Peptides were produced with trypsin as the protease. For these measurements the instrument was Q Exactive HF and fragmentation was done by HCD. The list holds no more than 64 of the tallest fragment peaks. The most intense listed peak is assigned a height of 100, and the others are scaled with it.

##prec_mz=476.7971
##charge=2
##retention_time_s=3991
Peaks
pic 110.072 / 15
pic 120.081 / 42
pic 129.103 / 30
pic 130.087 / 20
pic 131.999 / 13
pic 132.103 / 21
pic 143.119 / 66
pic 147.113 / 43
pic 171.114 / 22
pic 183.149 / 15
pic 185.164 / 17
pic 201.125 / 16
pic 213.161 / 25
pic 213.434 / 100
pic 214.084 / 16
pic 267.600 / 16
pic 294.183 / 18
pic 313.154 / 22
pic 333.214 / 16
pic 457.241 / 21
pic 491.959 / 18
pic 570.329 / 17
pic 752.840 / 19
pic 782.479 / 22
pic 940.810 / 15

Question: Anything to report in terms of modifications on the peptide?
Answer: No, nothing to report.

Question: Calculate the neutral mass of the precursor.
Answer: With 1.00728 as the proton mass, (m/z − 1.00728) × 2 = 951.580 Da.

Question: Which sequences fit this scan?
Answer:
1. AVLVLYFK - confident

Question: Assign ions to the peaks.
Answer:
* 147.113 = y1 +K
* 294.183 = y2 +F
* 457.241 = y3 +Y
* 570.329 = y4 +L
* 782.479 = y6 +LV
* 171.114 = b2 +AV
* 129.103 = y1-H2O
* 130.087 = y1-NH3
* 143.119 = a2
* 185.164 = VL-CO internal
* 213.161 = VL internal
* 120.081 = immonium F